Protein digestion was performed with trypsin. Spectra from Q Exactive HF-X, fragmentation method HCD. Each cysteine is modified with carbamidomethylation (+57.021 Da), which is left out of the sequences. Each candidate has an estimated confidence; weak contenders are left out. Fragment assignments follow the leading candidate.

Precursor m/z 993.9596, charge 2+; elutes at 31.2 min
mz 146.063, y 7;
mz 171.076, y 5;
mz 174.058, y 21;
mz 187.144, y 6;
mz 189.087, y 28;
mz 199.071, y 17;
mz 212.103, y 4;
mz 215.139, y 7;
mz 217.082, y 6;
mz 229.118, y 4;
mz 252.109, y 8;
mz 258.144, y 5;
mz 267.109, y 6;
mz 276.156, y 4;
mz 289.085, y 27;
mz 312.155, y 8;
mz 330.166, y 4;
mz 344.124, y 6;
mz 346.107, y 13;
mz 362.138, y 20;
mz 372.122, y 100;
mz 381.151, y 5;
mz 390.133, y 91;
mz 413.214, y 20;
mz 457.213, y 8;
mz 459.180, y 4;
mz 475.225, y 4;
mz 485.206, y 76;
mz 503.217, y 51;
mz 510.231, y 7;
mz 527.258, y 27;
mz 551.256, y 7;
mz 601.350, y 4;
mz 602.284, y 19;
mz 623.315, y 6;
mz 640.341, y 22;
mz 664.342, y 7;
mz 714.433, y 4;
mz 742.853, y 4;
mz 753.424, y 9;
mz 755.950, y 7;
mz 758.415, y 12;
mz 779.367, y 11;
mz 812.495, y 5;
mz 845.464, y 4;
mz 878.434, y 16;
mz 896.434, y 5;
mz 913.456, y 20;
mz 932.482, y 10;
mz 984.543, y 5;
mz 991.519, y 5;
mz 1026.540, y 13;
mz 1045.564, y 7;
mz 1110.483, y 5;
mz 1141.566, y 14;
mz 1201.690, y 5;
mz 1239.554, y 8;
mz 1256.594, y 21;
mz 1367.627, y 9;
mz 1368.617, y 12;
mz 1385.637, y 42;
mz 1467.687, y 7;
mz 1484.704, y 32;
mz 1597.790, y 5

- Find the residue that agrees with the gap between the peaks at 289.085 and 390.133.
  A gap of 101.048 fits threonine (T), residue mass 101.048.

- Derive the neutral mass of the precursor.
  Subtract 1.00728 from the m/z and multiply the result by 2: 1985.905 Da.

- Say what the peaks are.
  276.16 y2 +EK; 413.21 y3 +H; 527.26 y4 +N; 640.34 y5 +L; 753.42 y6 +I; 913.46 y7 +C; 1026.54 y8 +I; 1141.57 y9 +D; 1256.59 y10 +D; 1385.64 y11 +E; 1484.70 y12 +V; 742.85 y12^2+; 1597.79 y13 +L; 174.06 b1 +[Acetyl]-M; 289.09 b2 +D; 390.13 b3 +T; 503.22 b4 +L; 602.28 b5 +V; 258.14 y2-H2O; 510.23 y4-NH3; 623.32 y5-NH3; 896.43 y7-NH3; 1367.63 y11-H2O; 1368.62 y11-NH3; 1467.69 y12-NH3; 372.12 b3-H2O; 485.21 b4-H2O; 146.06 a1; 362.14 a3; 475.23 a4; 187.14 internal TL-CO; 189.09 internal DT-CO; 199.07 internal DT-H2O; 215.14 internal TL; 217.08 internal DT; 229.12 internal VE; 252.11 internal NH; 267.11 internal HE; 312.16 internal DTL-H2O; 330.17 internal DTL; 381.15 internal NHE

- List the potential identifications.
  [Acetyl]-MDTLVEDDICILNHEK
P(correct): 99%

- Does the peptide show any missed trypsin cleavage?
  None present.

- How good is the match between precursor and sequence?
  The m/z calculates to 993.9610, so the error is -1.4 ppm.

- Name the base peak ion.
  The peak at m/z 372.122 comes from b3-H2O, that is, the first 3 residues (MDT), charge 1+ after loss of water.